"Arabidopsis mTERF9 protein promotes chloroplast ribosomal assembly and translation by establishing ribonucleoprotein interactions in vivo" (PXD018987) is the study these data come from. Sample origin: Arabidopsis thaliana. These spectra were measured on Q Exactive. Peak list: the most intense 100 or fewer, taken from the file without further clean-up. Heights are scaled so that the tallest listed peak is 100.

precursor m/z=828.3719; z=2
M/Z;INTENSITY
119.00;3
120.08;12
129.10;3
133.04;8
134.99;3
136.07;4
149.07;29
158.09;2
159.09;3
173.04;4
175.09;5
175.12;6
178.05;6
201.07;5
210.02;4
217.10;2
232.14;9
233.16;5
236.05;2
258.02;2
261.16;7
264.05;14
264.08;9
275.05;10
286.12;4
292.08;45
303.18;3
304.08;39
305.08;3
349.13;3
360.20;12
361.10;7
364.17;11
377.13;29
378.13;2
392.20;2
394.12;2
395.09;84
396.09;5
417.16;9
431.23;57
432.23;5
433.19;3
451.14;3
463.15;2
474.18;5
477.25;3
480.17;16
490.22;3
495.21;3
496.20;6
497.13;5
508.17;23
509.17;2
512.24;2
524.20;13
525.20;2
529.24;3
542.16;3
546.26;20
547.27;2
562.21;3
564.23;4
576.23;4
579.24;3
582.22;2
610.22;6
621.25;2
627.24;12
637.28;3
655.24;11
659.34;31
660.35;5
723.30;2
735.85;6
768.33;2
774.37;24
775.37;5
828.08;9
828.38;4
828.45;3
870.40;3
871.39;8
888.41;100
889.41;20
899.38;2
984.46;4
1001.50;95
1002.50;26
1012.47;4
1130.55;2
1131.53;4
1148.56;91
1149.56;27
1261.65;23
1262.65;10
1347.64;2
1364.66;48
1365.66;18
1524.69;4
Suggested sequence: MC[Carbamidomethyl]CLFINDLDAGAGR, very strong
Modifications: carbamidomethylation on C2
Elemental formula: C68H110N20O22S3
Monoisotopic mass: 1654.7266 Da
Error: +1.6 ppm
Share of listed intensity explained: 80%
Taxon: Arabidopsis thaliana
Observed mass: 1654.729 Da
Stretches of unproven order: none
Annotated peaks: 120.08 is F immonium, 133.04 is C(cam) immonium, 158.09 is y1-NH3, 175.12 is y1, 217.10 is internal-CL, 232.14 is y2, 233.16 is internal-LF-CO, 236.05 is internal-C[Carbamidomethyl]C-CO, 261.16 is internal-LF, 264.05 is internal-C[Carbamidomethyl]C, 264.08 is a2, 292.08 is b2, 303.18 is y3, 360.20 is y4, 364.17 is internal-CLF, 377.13 is internal-C[Carbamidomethyl]CL, 378.13 is internal-C[Carbamidomethyl]CL M+1, 395.09 is b3, 396.09 is b3 M+1, 431.23 is y5, 432.23 is y5 M+1, 477.25 is internal-CLFI, 480.17 is a4, 490.22 is internal-FIND, 508.17 is b4, 509.17 is b4 M+1, 524.20 is internal-C[Carbamidomethyl]CLF, 525.20 is internal-C[Carbamidomethyl]CLF M+1, 529.24 is y6-NH3, 546.26 is y6, 547.27 is y6 M+1, 627.24 is a5, 655.24 is b5, 659.34 is y7, 660.35 is y7 M+1, 768.33 is b6, 774.37 is y8, 775.37 is y8 M+1, 870.40 is y9-H2O, 871.39 is y9-NH3, 888.41 is y9, 889.41 is y9 M+1, 984.46 is y10-NH3, 1001.50 is y10, 1002.50 is y10 M+1, 1130.55 is y11-H2O, 1131.53 is y11-NH3, 1148.56 is y11, 1149.56 is y11 M+1, 1261.65 is y12, 1262.65 is y12 M+1, 1364.66 is y13, 1365.66 is y13 M+1, 1524.69 is y14